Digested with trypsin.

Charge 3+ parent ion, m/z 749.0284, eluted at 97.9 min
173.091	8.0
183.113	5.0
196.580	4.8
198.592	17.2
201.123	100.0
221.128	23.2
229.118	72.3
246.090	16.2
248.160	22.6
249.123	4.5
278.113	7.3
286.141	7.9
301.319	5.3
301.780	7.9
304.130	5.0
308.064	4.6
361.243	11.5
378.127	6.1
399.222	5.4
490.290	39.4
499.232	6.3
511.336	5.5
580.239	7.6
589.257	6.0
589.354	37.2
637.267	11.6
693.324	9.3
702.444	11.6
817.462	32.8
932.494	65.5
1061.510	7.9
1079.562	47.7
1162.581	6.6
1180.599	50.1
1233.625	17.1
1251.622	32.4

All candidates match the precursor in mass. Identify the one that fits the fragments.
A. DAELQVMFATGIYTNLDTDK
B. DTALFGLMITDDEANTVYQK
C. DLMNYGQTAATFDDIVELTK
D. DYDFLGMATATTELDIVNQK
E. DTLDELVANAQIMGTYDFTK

DLMNYGQTAATFDDIVELTK, labeled C. Per candidate, the matched b and y ions number 0 for A, 0 for B, 12 for C, 0 for D and 1 for E.

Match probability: 99%
Labelled peaks: 173.091 is int. TA, 201.123 is a2+, 221.128 is int. TF-CO, 229.118 is b2+, 246.090 is int. MN, 248.160 is y2+, 249.123 is int. TF, 278.113 is int. NY, 361.243 is y3+, 378.127 is int. FDD, 490.290 is y4+, 589.354 is y5+, 637.267 is b5+, 702.444 is y6+, 817.462 is y7+, 932.494 is y8+, 1079.562 is y9+, 1162.581 is y10-H2O+, 1180.599 is y10+, 1233.625 is y11-H2O+, 1251.622 is y11+